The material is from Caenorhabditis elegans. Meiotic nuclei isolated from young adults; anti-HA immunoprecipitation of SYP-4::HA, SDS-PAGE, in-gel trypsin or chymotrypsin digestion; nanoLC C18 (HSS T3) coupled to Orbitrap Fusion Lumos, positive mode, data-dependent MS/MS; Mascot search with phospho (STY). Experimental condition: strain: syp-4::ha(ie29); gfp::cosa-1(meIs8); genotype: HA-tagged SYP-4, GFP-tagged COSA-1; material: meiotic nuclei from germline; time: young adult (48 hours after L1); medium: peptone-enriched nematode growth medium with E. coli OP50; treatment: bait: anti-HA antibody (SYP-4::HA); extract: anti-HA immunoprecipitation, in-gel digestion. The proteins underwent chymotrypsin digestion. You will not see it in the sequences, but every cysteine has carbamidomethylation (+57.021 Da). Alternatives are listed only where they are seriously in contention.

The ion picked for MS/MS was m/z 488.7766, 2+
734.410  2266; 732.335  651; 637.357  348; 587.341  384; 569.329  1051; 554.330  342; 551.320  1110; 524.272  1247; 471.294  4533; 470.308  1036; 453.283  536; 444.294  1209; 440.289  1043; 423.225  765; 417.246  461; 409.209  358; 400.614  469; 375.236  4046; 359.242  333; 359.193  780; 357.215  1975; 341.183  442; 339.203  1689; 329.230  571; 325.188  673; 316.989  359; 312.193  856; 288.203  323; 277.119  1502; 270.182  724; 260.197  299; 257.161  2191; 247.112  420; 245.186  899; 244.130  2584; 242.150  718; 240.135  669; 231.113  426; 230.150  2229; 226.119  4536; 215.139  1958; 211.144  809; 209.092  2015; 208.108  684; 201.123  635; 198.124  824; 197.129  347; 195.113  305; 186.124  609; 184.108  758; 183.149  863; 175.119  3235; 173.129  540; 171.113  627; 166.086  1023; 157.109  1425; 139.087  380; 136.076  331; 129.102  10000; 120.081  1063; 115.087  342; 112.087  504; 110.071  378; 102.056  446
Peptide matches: {"KNPITKEF": 0.99}
Formula: C45H73N11O13
Theoretical neutral mass: 975.5389 Da
Mass error: -0.3 ppm
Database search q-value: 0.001
Measured neutral mass: 975.539 Da
Termini: one end was not made by the enzyme
Order not fixed by the main ion series: K1-N2, K6-E7
Ion assignments: 226.119 is b2-NH3+; 734.410 is y6+; 277.119 is y2-H2O+; 524.272 is y4+; 120.081 is imm F; 166.086 is y1+; 359.193 is y6-NH3++; 423.225 is y3+; 453.283 is b4+; 102.056 is imm E; 637.357 is y5+; 554.330 is b5+